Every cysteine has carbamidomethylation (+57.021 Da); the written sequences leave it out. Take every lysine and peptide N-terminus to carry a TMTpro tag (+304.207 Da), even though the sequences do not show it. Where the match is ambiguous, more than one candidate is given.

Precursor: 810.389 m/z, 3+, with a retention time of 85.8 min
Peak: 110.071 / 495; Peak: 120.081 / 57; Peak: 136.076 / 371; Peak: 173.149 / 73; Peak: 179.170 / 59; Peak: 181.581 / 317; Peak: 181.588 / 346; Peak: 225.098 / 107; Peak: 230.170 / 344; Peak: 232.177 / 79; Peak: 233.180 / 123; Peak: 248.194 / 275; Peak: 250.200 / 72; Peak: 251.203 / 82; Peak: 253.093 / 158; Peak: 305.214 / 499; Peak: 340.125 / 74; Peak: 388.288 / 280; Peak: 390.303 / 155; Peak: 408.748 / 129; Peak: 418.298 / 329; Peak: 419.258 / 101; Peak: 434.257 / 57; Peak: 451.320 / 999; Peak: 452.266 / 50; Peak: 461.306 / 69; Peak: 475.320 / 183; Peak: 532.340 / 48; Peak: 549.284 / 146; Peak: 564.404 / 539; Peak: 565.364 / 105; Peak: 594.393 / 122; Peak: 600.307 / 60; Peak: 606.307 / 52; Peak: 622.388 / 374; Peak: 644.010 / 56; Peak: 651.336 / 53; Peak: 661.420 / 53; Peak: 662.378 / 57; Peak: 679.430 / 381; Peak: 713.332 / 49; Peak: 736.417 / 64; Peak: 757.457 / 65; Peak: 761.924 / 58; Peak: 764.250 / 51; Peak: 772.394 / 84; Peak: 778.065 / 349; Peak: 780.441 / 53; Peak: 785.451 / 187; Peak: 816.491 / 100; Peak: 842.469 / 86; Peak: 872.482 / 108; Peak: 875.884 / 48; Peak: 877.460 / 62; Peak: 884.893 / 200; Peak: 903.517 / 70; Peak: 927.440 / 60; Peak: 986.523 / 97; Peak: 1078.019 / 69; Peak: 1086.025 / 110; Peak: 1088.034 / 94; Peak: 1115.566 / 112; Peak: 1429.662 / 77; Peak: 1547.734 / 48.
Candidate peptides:
1. LGFYSNEES[+79.9663]DSHDIK - 0.95
PTMs: phosphorylation on S9; Theoretical neutral mass: 2428.1445 Da; Matched intensity: 57%; Bond coverage: 12 of 14; From protein: Uncharacterized protein (PF3D7_1425800, Q8ILK5); Position in protein: 475-489; Species: Plasmodium falciparum; Observed mass: 2428.145 Da
Identified fragments: 110.071 (imm(H)) | 120.081 (imm(F)) | 136.076 (imm(Y)) | 225.098 (SH internal) | 253.093 (HD internal) | 305.214 (cleaved tag) | 340.125 (DSH internal) | 390.303 (a1) | 408.748 (y4^2) | 418.298 (b1) | 451.320 (y1) | 452.266 (y5^2) | 475.320 (b2) | 564.404 (y2) | 594.393 (a3) | 622.388 (b3) | 661.420 (y3-18) | 679.430 (y3) | 757.457 (a4) | 785.451 (b4) | 816.491 (y4) | 872.482 (b5) | 903.517 (y5) | 986.523 (b6) | 1115.566 (b7)

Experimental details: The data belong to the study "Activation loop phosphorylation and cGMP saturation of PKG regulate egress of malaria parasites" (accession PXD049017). Sampled organism(s): Plasmodium falciparum 3D7. Digestion protease: trypsin. Spectra were acquired by HCD fragmentation; the instrument was Orbitrap Eclipse.